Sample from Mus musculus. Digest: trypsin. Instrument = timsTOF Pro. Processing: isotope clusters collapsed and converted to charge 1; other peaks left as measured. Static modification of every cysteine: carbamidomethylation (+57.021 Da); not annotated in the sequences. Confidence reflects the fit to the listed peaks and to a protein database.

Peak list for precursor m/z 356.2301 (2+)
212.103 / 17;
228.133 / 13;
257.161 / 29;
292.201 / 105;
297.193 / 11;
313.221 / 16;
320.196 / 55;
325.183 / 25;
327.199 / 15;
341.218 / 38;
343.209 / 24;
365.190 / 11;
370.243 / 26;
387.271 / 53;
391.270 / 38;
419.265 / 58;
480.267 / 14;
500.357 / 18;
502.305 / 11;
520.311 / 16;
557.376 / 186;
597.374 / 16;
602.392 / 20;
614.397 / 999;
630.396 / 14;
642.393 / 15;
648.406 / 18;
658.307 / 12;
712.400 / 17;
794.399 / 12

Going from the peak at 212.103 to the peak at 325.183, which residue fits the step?
It works out to 113.080, which fits leucine or isoleucine (L/I) (residue mass 113.084).

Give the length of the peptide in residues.
Residues: 7.

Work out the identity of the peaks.
  387.271 y3 +IVR
  500.357 y4 +I
  557.376 y5 +G
  614.397 y6 +G
  212.103 b3 +PGG
  325.183 b4 +I
  257.161 y2-NH3
  370.243 y3-NH3
  597.374 y6-NH3
  297.193 a4
  228.133 int GGI
  341.218 int GGII

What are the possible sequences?
PGGIIVR, 0.98

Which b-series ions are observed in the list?
b3 and b4.

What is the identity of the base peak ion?
At m/z 614.397 the ion is y6, which denotes the last 6 residues (GGIIVR), charge 1+.